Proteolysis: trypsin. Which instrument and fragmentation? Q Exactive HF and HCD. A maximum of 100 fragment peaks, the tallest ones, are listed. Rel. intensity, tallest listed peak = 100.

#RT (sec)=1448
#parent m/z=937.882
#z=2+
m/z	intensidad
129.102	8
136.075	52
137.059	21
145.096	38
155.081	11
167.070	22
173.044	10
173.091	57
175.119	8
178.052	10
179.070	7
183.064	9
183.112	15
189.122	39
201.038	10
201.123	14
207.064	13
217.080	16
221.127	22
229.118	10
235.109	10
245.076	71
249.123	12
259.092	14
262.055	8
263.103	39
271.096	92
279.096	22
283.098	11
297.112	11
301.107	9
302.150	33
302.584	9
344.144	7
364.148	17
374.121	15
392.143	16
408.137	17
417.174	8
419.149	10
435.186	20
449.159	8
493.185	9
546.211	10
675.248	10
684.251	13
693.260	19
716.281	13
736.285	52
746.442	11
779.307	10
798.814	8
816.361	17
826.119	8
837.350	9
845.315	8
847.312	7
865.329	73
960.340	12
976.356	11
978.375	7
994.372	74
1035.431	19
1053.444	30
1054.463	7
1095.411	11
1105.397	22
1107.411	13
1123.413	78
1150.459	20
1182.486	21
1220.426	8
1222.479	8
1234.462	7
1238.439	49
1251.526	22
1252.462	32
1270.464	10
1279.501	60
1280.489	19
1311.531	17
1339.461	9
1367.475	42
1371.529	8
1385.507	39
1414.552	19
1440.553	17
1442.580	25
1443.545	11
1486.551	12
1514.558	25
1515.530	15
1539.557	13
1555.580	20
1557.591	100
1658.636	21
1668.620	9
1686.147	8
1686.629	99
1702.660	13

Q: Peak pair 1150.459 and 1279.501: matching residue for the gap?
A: The step is 129.042; glutamate (E) has residue mass 129.043 and matches it.

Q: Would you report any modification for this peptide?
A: No modification to report.

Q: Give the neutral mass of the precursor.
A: The calculation (m/z − 1.00728) × 2 returns 1873.749 Da.

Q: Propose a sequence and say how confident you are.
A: ATFDEEEGRDEYDEVA
Confidence in the match: very strong

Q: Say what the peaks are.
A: 189.122 (y2), 1053.444 (y9), 1182.486 (y10), 1311.531 (y11), 1440.553 (y12), 1555.580 (y13), 1702.660 (y14), 173.091 (b2), 435.186 (b4), 1035.431 (b9), 1150.459 (b10), 1279.501 (b11), 1442.580 (b12), 1557.591 (b13), 779.307 (b13 2+), 1686.629 (b14), 155.081 (b2-H2O), 302.150 (b3-H2O), 417.174 (b4-H2O), 546.211 (b5-H2O), 1668.620 (b14-H2O), 145.096 (a2), 1658.636 (a14), 344.144 (internal-DEV), 364.148 (internal-TFD), 374.121 (internal-DEE), 392.143 (internal-FDE), 408.137 (internal-DEY), 136.075 (Imm-Y)

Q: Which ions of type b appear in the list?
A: b2, b4, b9, b10, b11, b12, b13 and b14.

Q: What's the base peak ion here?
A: Ion b13 is the peak at m/z 1557.591: the first 13 residues (ATFDEEEGRDEYD), charge 1+.